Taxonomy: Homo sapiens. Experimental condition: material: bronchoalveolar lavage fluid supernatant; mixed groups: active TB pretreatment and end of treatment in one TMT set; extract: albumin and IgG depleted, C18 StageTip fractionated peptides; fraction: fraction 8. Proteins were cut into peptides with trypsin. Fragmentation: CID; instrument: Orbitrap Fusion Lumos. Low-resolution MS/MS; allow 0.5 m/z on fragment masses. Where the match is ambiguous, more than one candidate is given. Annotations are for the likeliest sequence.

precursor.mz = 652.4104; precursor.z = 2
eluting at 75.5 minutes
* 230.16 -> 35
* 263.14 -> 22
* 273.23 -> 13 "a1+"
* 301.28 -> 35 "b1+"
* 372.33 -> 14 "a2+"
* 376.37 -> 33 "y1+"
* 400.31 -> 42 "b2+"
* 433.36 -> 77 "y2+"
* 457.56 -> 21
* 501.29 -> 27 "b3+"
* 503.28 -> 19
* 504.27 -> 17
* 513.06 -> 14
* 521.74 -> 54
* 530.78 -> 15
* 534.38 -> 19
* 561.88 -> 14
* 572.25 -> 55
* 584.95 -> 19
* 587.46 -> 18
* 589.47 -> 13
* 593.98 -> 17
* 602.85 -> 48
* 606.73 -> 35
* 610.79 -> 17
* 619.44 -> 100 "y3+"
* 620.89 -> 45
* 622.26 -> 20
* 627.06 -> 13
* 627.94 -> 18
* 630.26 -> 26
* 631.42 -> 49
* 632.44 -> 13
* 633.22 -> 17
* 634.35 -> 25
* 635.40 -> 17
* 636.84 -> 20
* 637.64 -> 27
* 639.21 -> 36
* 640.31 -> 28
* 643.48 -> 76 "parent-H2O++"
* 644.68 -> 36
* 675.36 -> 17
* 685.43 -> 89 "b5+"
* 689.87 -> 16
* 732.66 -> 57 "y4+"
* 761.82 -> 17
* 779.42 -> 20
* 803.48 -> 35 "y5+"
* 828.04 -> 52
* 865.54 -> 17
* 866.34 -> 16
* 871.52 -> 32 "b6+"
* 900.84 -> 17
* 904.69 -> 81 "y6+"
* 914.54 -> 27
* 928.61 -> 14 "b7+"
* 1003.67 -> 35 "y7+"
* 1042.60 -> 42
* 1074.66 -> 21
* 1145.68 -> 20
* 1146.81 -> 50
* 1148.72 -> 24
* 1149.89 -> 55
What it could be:
1) [TMT6plex]-AVTALWGK[TMT6plex] | very strong
Modified residues: a TMT 6/10/11-plex tag on the N-terminus and a TMT 6/10/11-plex tag on K8
Precursor error: -0.2 ppm
Explained intensity: 38%
Bonds covered: 7 of 7
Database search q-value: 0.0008
Taxon: Homo sapiens
Precursor neutral mass: 1302.806 Da
Cleavage: one end was not made by the enzyme
Residues the ladder does not order: none